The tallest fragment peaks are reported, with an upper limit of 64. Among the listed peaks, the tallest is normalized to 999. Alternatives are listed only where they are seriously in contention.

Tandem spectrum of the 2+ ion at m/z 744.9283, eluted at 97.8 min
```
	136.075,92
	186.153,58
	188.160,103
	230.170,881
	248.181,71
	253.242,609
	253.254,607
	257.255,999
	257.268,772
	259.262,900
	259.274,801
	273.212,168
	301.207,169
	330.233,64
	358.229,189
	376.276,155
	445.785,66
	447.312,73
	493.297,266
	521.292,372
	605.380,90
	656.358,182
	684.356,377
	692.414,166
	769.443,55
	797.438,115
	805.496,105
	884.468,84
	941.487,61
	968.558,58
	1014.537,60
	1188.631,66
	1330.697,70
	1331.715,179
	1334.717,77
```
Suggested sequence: (+229.16)-AGYYLSGTAK(+229.16) - almost certain, 99%
Modifications: a TMT 6/10/11-plex tag on the N-terminus and a TMT 6/10/11-plex tag on K10
Molecular formula: C63[13C]8H111N13[15N]2O19
Monoisotopic mass: 1487.8390 Da
Precursor mass error: +2.1 ppm
Share of listed intensity explained: 41%
Bond coverage: 9 of 9
Residues whose order the peaks leave open: none
Ions assigned:
immonium Y: 136.075
intact tag: 230.170
a1: 273.212
b1: 301.207
a2: 330.233
b2: 358.229
y1: 376.276
y2: 447.312
a3: 493.297
b3: 521.292
y4: 605.380
a4: 656.358
b4: 684.356
y5: 692.414
a5: 769.443
b5: 797.438
y6: 805.496
b6: 884.468
b7: 941.487
y7: 968.558
y9: 1188.631

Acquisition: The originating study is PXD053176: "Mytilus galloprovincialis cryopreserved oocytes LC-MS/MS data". The sample analysed here came from Mytilus galloprovincialis. Sample conditions: material: oocytes; multiplexed conditions: seawater control, DMSO 1.5 M, ethylene glycol 1.5 M, each cryoprotectant with flash freezing or monitored slow freezing; fraction: 6. Digest: trypsin. Note that the instrument was LTQ Orbitrap Elite.